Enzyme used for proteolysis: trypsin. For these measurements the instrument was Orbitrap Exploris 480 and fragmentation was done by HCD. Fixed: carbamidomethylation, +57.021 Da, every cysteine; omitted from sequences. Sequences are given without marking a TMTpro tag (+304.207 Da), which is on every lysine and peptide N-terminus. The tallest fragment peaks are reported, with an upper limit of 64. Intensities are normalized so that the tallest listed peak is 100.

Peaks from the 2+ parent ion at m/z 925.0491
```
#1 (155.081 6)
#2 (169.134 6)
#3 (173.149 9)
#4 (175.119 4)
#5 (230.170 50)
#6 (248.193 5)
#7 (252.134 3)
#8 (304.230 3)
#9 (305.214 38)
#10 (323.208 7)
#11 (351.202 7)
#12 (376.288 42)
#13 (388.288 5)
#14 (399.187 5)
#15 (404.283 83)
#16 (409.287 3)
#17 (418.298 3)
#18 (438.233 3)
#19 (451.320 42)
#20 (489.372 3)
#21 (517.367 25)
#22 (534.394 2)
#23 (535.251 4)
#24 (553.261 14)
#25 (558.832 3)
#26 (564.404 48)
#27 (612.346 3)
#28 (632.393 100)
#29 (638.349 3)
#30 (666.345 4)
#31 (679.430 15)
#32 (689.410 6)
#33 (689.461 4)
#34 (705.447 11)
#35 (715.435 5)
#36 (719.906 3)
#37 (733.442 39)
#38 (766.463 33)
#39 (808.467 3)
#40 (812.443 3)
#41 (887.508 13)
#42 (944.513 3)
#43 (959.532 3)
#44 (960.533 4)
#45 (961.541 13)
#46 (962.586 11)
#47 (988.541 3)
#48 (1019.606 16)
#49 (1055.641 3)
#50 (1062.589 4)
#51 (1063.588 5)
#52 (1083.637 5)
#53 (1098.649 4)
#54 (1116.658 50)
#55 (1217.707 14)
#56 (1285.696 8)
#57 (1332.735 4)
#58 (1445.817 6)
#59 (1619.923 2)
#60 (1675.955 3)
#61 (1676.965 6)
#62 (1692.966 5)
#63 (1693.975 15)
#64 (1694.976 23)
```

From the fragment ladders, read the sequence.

Precursor (2+) at m/z 925.0491: neutral mass 1848.084 Da.

With water plus a proton (19.018) as the starting point, the y ladder from the C-terminus reads:
y1 451.320: +432.302 = K(+304.21)
y2 564.404: +113.084 = L/I
y3 679.430: +115.026 = D
y4 766.463: +87.033 = S
y6 962.586: +196.123 = a gap, perhaps P + V
y7 1019.606: +57.020 = G
y8 1116.658: +97.052 = P
y9 1217.707: +101.049 = T
y10 1332.735: +115.028 = D
y11 1445.817: +113.082 = L/I
From the end of the y ladder to the whole peptide (MH+): 403.27 = V with the terminal +304.21

b ladder, read from the N-terminal end, beginning with a proton (1.007):
b1 404.283: +403.276 = V with the terminal +304.21
b2 517.367: +113.084 = L/I
b3 632.393: +115.026 = D
b4 733.442: +101.049 = T
b6 887.508: +154.066 = a gap, perhaps G + P
b8 1083.637: +196.129 = a gap, perhaps P + V
b10 1285.696: +202.059 = a gap, perhaps A + M, or D + S
Gap between the last b ion and the whole peptide (MH+, less water): 545.38 = a gap, perhaps K(+304.21) + L/I

Result: VLDTPG[196.129 Da]SDLK, incomplete where a mass is shown. L is written for L/I.

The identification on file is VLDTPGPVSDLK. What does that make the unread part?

PV accounts for the 196.129 gap (calc. 196.121).
Calculated mass 1848.085 Da; observed 1848.084 Da.

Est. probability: 99%
Identified fragments: b3 632.39, b1 404.28, y8 1116.66, y2 564.40, y1 451.32, a1 376.29, b4 733.44, cleaved tag 305.21, y4 766.46, b2 517.37, y7 1019.61, y3 679.43, y9 1217.71, internal-PGPVSD 553.26, b6 887.51, y6 962.59, a4 705.45, b10 1285.70, internal-PGPV 351.20, internal-PG 155.08, y11 1445.82, b8 1083.64, b4-H2O 715.44, internal-PVSD 399.19, y8-H2O 1098.65, y10 1332.74, y8++ 558.83, a2 489.37, a8 1055.64, internal-PGPVS 438.23, internal-PGP 252.13